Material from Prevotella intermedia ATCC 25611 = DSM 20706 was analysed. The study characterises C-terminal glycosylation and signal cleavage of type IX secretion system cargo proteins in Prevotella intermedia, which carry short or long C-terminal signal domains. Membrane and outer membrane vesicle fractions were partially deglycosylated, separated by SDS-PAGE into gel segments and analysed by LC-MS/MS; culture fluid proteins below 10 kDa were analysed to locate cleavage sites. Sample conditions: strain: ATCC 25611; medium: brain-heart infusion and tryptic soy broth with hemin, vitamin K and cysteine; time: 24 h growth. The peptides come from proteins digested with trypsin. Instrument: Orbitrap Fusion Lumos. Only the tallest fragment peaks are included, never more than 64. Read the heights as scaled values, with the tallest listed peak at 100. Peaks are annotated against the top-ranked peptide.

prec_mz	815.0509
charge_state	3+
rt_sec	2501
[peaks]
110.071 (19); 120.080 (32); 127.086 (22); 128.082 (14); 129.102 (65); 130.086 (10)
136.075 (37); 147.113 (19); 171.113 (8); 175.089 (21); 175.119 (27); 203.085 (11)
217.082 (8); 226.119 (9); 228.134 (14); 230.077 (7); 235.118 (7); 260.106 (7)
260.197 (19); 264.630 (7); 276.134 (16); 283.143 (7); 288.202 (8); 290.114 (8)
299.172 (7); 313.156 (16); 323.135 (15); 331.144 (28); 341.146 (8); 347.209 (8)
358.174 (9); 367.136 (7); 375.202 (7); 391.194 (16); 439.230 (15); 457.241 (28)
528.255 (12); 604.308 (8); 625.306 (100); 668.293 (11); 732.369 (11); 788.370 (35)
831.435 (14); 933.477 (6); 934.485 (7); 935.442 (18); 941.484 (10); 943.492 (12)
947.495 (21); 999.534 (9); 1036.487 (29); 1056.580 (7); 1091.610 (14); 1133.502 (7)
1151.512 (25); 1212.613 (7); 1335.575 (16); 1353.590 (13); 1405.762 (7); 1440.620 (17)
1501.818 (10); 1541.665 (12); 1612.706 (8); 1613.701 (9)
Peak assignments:
175.119 y1 +R
391.194 y3 +SE
528.255 y4 +H
264.630 y4^2
625.306 y5 +P
313.156 y5^2
788.370 y6 +Y
935.442 y7 +F
1036.487 y8 +T
1151.512 y9 +D
1353.590 y10 +W(+15.99)
1440.620 y11 +S
1541.665 y12 +T
1612.706 y13 +A
230.077 b2 +DN
358.174 b3 +K
457.241 b4 +V
604.308 b5 +F
732.369 b7 +GA
831.435 b8 +V
1133.502 y9-H2O
1335.575 y10-H2O
668.293 y10-H2O^2
341.146 b3-NH3
439.230 b4-H2O
171.113 AV internal
217.082 DT internal
228.134 GAV internal
235.118 PH internal
276.134 FGA internal
290.114 SW(+15.99) internal
299.172 GAVA internal
375.202 VFGA internal
110.071 imm(H)
120.080 imm(F)
136.075 imm(Y)
1613.701 y13 isotope
First choice: DNKVFGAVATSW(+15.99)DTFYPHSER (prob. 90%)
Chemical formula: C110H155N29O35; Calculated mass: 2442.1240 Da; Error: +2.8 ppm; Matched intensity: 63%; Residues the ladder does not order: D1-N2, G6-A7, S19-E20